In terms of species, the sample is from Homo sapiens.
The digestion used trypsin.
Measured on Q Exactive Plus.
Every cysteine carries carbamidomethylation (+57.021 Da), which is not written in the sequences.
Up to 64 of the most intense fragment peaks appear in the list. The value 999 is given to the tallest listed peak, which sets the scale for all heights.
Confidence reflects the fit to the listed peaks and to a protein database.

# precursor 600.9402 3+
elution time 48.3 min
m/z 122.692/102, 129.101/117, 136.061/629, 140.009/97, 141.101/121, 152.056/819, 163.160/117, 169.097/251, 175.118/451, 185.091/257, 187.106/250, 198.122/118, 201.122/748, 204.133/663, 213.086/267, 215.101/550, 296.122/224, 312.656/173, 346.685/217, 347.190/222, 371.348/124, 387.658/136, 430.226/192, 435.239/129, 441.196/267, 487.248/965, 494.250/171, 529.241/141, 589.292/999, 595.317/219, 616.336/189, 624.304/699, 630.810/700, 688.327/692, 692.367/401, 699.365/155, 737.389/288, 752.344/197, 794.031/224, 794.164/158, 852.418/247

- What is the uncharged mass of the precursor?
  1799.799 Da = 3 × (m/z − 1.00728).

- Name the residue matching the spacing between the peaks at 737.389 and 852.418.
  The residue matching the gap of 115.029 is aspartate (D), residue mass 115.027.

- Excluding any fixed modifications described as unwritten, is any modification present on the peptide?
  Yes, specifically phosphorylation on T5.

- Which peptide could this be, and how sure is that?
  VDIDT[Phospho]PDIDIHGPEGK 99%

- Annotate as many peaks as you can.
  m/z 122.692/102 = unknown, 129.101/117 = y1-H2O, 136.061/629 = unknown, 140.009/97 = unknown, 141.101/121 = unknown, 152.056/819 = unknown, 163.160/117 = unknown, 169.097/251 = unknown, 175.118/451 = unknown, 185.091/257 = int(PD-CO), 187.106/250 = a2, 198.122/118 = unknown, 201.122/748 = unknown, 204.133/663 = y2, 213.086/267 = int(PD), 215.101/550 = b2, 296.122/224 = unknown, 312.656/173 = y6²⁺, 346.685/217 = unknown, 347.190/222 = unknown, 371.348/124 = unknown, 387.658/136 = unknown, 430.226/192 = y4, 435.239/129 = unknown, 441.196/267 = int(PDID), 487.248/965 = y5, 494.250/171 = unknown, 529.241/141 = unknown, 589.292/999 = y11²⁺, 595.317/219 = unknown, 616.336/189 = unknown, 624.304/699 = y6, 630.810/700 = y12-H3PO4²⁺, 688.327/692 = y13-H3PO4²⁺, 692.367/401 = unknown, 699.365/155 = unknown, 737.389/288 = y7, 752.344/197 = unknown, 794.031/224 = unknown, 794.164/158 = unknown, 852.418/247 = y8

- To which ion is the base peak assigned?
  m/z 589.292 is labelled y11²⁺, which refers to the last 11 residues (PDIDIHGPEGK), charge 2+.

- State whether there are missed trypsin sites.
  It has none.

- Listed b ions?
  b2.

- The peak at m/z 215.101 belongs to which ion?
  m/z 215.101: b2, the first 2 residues (VD), charge 1+.